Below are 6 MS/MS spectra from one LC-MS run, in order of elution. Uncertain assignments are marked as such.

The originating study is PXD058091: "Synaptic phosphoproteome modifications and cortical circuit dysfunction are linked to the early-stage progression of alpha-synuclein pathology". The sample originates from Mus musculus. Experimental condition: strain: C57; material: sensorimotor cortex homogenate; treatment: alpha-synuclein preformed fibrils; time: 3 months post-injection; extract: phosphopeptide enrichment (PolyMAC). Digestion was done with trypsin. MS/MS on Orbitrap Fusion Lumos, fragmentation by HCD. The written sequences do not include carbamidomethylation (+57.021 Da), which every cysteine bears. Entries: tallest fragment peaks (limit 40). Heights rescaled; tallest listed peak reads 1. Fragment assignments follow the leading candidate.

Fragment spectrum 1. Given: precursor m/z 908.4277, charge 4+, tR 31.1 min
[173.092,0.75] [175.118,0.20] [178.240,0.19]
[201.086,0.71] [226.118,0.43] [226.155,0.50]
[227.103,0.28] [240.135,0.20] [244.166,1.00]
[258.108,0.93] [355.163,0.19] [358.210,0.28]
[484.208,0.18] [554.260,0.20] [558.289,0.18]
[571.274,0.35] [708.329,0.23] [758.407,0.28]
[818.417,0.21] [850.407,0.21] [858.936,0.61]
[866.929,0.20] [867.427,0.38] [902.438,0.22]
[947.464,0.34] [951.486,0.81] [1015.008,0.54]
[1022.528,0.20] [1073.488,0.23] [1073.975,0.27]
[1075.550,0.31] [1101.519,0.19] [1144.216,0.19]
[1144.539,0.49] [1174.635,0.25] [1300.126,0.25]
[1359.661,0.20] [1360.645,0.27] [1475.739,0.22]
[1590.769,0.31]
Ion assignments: y2 +PK = 244.166, y7 = 818.417, y8 +E = 947.464, y9 +K = 1075.550, y10 +V = 1174.635, y13 +ATE = 1475.739, y14 +D = 1590.769, y16++ +AA = 866.929, y17++ +A = 902.438, y19++ +PQ = 1015.008, y24++ = 1300.126, y31+++ = 1101.519, y33+++ +GA = 1144.216, b2 +AE = 201.086, b3 +G = 258.108, y2-H2O = 226.155, a2 = 173.092, int(PQ) = 226.118, int(EP) = 227.103, int(EPQ) = 355.163, int(PKESE) = 571.274, y16++ isotope = 867.427
Candidate: AEGAGTEEEGTPKESEPQAAADATEVKESTEEKPK
Estimated probability: 90%
Runners-up: none found
Mods: none; Calculated monoisotopic mass: 3629.6704 Da; Error: +3.1 ppm; Bond coverage: 14 of 34

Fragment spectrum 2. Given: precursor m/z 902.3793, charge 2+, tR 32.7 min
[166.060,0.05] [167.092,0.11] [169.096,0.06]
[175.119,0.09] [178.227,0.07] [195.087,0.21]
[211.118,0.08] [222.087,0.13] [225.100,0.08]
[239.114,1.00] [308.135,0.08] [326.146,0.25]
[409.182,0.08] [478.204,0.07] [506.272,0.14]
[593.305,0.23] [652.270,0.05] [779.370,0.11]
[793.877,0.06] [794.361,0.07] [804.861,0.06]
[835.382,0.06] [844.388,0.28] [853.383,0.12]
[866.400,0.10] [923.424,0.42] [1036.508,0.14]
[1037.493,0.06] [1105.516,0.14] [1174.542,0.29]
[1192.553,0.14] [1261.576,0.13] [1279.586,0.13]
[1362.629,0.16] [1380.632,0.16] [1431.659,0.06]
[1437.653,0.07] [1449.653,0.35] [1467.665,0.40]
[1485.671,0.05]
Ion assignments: y1 +R = 175.119, y4 +PFS = 506.272, y5 +S = 593.305, y7 +GE = 779.370, y8 +S = 866.400, y9 +G = 923.424, y10 +I = 1036.508, b2 +TH = 239.114, b3 +S = 326.146, y12-H3PO4 = 1192.553, y13-H3PO4 = 1279.586, y14-H3PO4 = 1380.632, y15-H3PO4 = 1467.665, b3-H2O = 308.135, b4-H2O = 409.182, a2 = 211.118, int(HS) = 225.100
Candidate: THSTSSS(ph)IGSGESPFSR
Estimated probability: 75%
Runners-up: THSTSS(ph)SIGSGESPFSR - 15%

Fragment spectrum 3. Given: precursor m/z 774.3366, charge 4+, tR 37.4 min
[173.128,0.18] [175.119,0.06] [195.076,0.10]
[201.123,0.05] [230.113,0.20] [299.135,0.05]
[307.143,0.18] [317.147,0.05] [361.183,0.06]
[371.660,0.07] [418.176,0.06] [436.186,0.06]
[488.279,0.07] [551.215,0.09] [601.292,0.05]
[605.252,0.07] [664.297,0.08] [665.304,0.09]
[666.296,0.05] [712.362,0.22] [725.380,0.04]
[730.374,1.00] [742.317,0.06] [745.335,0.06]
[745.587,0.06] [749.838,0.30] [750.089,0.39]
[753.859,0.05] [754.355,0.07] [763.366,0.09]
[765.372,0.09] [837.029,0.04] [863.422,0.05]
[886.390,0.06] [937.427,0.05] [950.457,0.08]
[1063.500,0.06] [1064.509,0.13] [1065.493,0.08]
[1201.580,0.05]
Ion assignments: y1 +R = 175.119, y3 +GE = 361.183, y5 +ED = 605.252, y6 +H = 742.317, y6++ = 371.660, b6 = 754.355, b20-H3PO4++ = 1063.500, precursor-H3PO4++++ = 749.838, precursor-H3PO4++++ isotope = 750.089
Candidate: MKLDHELS(ph)LDRESEAGTGSSEHEDGER
Estimated probability: 15%
Runners-up: MKLDHELSLDRES(ph)EAGTGSSEHEDGER - 15%; MKLDHELSLDRESEAGTGS(ph)SEHEDGER - 10%; MKLDHELSLDRESEAGTGSS(ph)EHEDGER - 10%; something else - 50%

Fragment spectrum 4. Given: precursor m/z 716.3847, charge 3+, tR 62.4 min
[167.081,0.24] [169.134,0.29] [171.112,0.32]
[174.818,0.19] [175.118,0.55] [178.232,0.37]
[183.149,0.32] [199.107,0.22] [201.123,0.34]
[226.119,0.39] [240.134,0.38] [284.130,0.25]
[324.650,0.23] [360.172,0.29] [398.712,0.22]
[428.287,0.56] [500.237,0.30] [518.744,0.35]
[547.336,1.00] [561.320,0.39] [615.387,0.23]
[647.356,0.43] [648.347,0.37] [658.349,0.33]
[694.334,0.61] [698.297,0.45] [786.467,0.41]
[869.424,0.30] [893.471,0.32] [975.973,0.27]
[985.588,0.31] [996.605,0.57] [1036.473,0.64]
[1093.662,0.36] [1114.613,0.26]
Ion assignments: y4 = 428.287, y8 = 786.467, y10 +PI = 996.605, y11 +P = 1093.662, y11++ = 547.336, b5++ = 324.650, b6++ +A = 360.172, b9-H2O = 1036.473, b9-H2O++ = 518.744, int(PAA) = 240.134
Candidate: RRS(ph)PAAFTSPPIGTVTPALK
Estimated probability: 85%
Runners-up: something else - 15%
Mods: phosphorylation on S3; Calculated monoisotopic mass: 2146.1300 Da; Error: +1.1 ppm; Bond coverage: 6 of 19

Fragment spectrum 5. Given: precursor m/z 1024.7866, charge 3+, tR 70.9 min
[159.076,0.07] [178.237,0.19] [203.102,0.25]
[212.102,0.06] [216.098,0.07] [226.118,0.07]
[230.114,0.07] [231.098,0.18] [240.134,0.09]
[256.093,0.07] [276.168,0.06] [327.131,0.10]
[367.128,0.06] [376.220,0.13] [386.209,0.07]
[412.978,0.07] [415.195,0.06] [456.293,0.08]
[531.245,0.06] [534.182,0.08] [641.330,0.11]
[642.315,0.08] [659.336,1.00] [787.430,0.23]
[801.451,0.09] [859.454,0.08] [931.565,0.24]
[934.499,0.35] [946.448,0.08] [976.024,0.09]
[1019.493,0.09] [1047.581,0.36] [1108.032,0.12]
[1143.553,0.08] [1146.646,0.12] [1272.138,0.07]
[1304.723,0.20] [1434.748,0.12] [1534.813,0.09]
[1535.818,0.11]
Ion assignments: y3 +TQK = 376.220, y6 +PGE = 659.336, y7 +K = 787.430, y8 +F = 934.499, y9 +I = 1047.581, y10 +V = 1146.646, y12 +GT = 1304.723, y14 +TE = 1534.813, b2 +TE = 231.098, y6-H2O = 641.330, y6-NH3 = 642.315, y20-H3PO4++ = 1108.032, y21-H3PO4++ = 1143.553, a2 = 203.102, int(GT) = 159.076, int(TQ-H2O) = 212.102, int(TQ) = 230.114, int(FK) = 276.168, y14 isotope = 1535.818
Candidate: TEDGTANAGS(ph)DYEFTEGTVIFKPGETQK
Estimated probability: 85%
Runners-up: something else - 15%
Mods: phosphorylation on S10; Calculated monoisotopic mass: 3071.3285 Da; Error: +3.1 ppm; Bond coverage: 9 of 27

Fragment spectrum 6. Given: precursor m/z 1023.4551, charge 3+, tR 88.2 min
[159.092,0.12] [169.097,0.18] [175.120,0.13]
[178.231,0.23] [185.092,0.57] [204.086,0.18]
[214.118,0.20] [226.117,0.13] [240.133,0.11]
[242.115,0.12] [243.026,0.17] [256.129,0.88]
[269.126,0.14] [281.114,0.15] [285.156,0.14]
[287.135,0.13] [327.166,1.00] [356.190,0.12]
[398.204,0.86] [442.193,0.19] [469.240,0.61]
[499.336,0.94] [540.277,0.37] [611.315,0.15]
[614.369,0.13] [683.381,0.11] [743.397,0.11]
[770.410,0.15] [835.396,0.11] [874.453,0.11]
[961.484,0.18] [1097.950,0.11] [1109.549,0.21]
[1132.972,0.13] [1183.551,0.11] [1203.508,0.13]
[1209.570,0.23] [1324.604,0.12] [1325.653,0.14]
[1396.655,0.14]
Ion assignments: y4 = 499.336, y5 +D = 614.369, y6 +E = 743.397, y7 +M = 874.453, y8 +S = 961.484, y11 +DTF = 1324.604, b2 +(ac)-AA = 185.092, b3 +A = 256.129, b4 +A = 327.166, b5 +A = 398.204, b6 +A = 469.240, b7 +A = 540.277, b8 +A = 611.315, int(AAA) = 214.118, int(AAAA) = 285.156, W immonium = 159.092
Candidate: (ac)-AAAAAAAAAAAAGDSDSW(ox)DADTFSMEDPVRK
Estimated probability: 60%
Runners-up: (ac)-AAAAAAAAAAAAGDSDSWDADTFSM(ox)EDPVRK - 30%